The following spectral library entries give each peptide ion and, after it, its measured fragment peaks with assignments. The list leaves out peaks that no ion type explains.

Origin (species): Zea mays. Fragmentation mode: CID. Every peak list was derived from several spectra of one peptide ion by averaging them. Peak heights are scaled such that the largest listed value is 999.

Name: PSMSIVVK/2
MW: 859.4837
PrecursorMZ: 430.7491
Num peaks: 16
246.1769 138 y2+
298.1135 115 b3-H2O+
332.1556 128 int(MSI)
345.2502 71 y3+
385.1529 124 b4-H2O+
403.1606 183 b4+
419.1945 56 int(SMSI)
458.3246 59 y4+
488.2485 125 a5+
498.2306 520 b5-H2O+
516.2421 241 b5+
545.3587 172 y5+
615.3149 181 b6+
676.3974 268 y6+
714.3903 78 b7+
763.4294 999 y7+
Est. probability: 0.99